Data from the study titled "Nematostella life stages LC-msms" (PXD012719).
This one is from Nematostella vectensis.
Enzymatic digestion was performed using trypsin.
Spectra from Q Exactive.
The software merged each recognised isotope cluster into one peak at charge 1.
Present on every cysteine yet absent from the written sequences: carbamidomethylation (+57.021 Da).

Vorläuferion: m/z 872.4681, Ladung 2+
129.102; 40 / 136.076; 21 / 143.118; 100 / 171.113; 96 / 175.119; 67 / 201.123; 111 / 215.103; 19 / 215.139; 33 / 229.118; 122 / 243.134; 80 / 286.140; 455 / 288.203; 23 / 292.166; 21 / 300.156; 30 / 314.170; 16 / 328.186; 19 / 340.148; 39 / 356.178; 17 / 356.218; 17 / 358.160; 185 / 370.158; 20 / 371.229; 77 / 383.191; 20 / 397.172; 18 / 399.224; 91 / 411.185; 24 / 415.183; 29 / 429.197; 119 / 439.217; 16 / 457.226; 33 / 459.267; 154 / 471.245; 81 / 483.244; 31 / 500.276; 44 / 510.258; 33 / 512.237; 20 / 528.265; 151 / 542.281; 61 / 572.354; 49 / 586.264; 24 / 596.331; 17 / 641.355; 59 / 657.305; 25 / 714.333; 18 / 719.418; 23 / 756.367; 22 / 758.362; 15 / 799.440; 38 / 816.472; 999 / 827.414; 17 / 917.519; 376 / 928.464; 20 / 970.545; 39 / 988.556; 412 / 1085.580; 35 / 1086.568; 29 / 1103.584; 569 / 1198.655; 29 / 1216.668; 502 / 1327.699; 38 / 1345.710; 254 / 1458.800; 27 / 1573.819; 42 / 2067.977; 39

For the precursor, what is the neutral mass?
The calculation (m/z − 1.00728) × 2 returns 1742.922 Da.

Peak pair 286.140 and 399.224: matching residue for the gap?
It works out to 113.084, which fits leucine or isoleucine (L/I) (residue mass 113.084).

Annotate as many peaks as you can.
| m/z | ion |
|---|---|
| 143.12 | a(2) |
| 171.11 | b(2) |
| 175.12 | y(1) |
| 201.12 | internal DL-CO |
| 215.10 | internal VD |
| 215.14 | internal LE-CO |
| 229.12 | internal DL |
| 243.13 | internal LE |
| 286.14 | b(3) |
| 288.20 | y(2) |
| 300.16 | internal LDA |
| 328.19 | internal VDL |
| 340.15 | internal DLE-H2O |
| 356.22 | internal LEL |
| 358.16 | internal DLE |
| 371.23 | a(4) |
| 399.22 | b(4) |
| 429.20 | internal ELDA |
| 457.23 | internal VDLE |
| 459.27 | y(4) |
| 471.25 | internal DLEL |
| 510.26 | b(5)-H2O |
| 528.27 | b(5) |
| 572.35 | y(5) |
| 641.36 | b(6) |
| 719.42 | y(6) |
| 799.44 | y(7)-NH3 |
| 816.47 | y(7) |
| 827.41 | b(8) |
| 917.52 | y(8) |
| 928.46 | b(9) |
| 970.55 | y(9)-H2O |
| 988.56 | y(9) |
| 1085.58 | y(10)-H2O |
| 1103.58 | y(10) |
| 1198.66 | y(11)-H2O |
| 1216.67 | y(11) |
| 1327.70 | y(12)-H2O |
| 1345.71 | y(12) |
| 1458.80 | y(13) |
| 1573.82 | y(14) |

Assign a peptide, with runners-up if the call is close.
AVDLELDATPFLGNIR
Match confidence: 99%
Other candidates: none

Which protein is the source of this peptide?
Peroxiredoxin-5 (NEMVEDRAFT_v1g211830, A7SG98), residues 107 to 122.

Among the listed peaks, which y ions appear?
y1, y2, y4, y5, y6, y7, y8, y9, y10, y11, y12, y13 and y14.